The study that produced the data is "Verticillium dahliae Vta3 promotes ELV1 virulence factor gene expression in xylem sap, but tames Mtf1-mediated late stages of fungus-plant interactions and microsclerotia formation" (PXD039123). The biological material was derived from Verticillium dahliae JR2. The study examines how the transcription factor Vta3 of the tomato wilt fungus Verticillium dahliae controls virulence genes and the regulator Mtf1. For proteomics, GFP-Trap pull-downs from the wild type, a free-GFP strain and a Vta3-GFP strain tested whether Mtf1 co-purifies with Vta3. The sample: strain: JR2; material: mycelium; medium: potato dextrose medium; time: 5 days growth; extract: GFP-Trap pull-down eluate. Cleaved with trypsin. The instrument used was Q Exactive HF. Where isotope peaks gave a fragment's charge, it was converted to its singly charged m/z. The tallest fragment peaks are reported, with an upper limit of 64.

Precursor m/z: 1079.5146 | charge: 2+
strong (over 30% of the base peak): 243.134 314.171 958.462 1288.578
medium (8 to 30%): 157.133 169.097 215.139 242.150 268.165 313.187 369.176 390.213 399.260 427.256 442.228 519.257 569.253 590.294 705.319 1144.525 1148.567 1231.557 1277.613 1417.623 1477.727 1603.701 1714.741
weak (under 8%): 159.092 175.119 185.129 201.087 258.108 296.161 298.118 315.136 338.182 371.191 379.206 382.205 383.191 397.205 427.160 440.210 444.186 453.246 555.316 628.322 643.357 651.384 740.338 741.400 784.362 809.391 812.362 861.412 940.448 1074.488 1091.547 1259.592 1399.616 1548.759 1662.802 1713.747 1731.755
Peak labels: {"y3 +GWK": 390.213, "y4 +E": 519.257, "y5 +A": 590.294, "y6 +D": 705.319, "y8 +GV": 861.412, "y9 +P": 958.462, "y11 +GE": 1144.525, "y12 +S": 1231.557, "y13 +G": 1288.578, "y14 +E": 1417.623, "y15 +W": 1603.701, "y16 +Q": 1731.755, "b2 +LE": 243.134, "b3 +A": 314.171, "b4 +I": 427.256, "b5 +Q": 555.316, "b6 +W": 741.400, "y9-18": 940.448, "y14-18": 1399.616, "y16-18": 1713.747, "y16-17": 1714.741, "b3-18": 296.161, "a2": 215.139, "a4": 399.260, "AI-28 internal": 157.133, "AI internal": 185.129, "EA internal": 201.087, "IQ internal": 242.150, "AEG internal": 258.108, "AIQ internal": 313.187, "PGVD internal": 369.176, "EPGV internal": 383.191, "PGVDA internal": 440.210, "EAIQ internal": 442.228, "QWE internal": 444.186, "PGVDAE internal": 569.253, "immonium W": 159.092}
Peptide call: LEAIQWEGSGEPGVDAEGWK
Confidence: 0.90
Modified residues: none
Chemical formula: C96H140N24O33
Calculated monoisotopic mass: 2157.0015 Da
Mass error: +6.1 ppm
Bond coverage: 14 of 19
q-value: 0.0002
Neutral mass: 2157.015 Da
Stretches of unproven order: L1-E2, G10-E11, G13-V14, G18-K20